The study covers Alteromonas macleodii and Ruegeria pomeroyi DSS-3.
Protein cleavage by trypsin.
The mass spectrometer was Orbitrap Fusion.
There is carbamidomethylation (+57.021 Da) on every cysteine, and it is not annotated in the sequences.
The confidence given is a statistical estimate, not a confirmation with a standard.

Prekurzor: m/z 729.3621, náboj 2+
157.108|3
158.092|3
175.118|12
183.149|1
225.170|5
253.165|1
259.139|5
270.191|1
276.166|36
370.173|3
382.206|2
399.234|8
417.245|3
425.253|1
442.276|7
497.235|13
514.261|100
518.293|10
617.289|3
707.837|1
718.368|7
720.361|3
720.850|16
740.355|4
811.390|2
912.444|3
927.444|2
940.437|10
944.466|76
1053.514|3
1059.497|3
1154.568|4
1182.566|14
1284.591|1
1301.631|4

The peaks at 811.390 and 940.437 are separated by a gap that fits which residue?
The step is 129.047; glutamate (E) has residue mass 129.043 and matches it.

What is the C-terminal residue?
Arginine (R).

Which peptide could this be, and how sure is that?
RLEDPEAEIETR
Match confidence: 99%

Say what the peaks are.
{"y(1)": 175.118, "y(2)": 276.166, "y(4)": 518.293, "y(6)": 718.368, "y(8)": 944.466, "y(9)": 1059.497, "y(11)": 1301.631, "b(2)": 270.191, "b(3)": 399.234, "b(4)": 514.261, "b(6)": 740.355, "b(7)": 811.390, "b(8)": 940.437, "b(9)": 1053.514, "b(10)": 1182.566, "y(1)-H2O": 157.108, "y(1)-NH3": 158.092, "y(2)-NH3": 259.139, "y(8)-NH3": 927.444, "y(11)-NH3": 1284.591, "b(2)-NH3": 253.165, "b(3)-NH3": 382.206, "b(4)-NH3": 497.235, "a(8)": 912.444, "a(10)": 1154.568, "precursor-H2O++": 720.361, "precursor-NH3++": 720.850}

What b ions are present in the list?
b2, b3, b4, b6, b7, b8, b9 and b10.